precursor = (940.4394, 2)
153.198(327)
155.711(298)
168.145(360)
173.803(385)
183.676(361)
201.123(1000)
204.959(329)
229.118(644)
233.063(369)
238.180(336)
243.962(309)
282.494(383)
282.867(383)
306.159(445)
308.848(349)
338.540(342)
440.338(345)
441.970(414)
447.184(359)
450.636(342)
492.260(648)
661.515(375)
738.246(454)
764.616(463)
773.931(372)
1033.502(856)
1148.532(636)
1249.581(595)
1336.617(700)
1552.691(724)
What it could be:
  EVVSESTDGNEQLSVMR	0.99
Modified residues: none
Formula: C75H126N22O32S
Share of listed intensity explained: 45%
Backbone bonds with an ion: 8 of 16
Protein: EMAP like 3 (EML3, A0A671X4D2)
Residues: 775-791
Order not shown by the fragments: E1-V2, S4-E5, G9-L13, S14-V15, M16-R17
Peak labels:
| m/z | ion |
|---|---|
| 201.123 | a2 |
| 229.118 | b2 |
| 306.159 | y2 |
| 492.260 | y4 |
| 1033.502 | y9 |
| 1148.532 | y10 |
| 1249.581 | y11 |
| 1336.617 | y12 |
| 1552.691 | y14 |

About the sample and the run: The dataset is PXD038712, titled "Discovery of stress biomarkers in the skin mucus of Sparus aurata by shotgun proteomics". The material is from Sparus aurata. Recorded for this sample: material: skin mucus; treatment: hypoxia. The proteins had been digested by trypsin. The mass spectrometer used for acquisition was Q Exactive.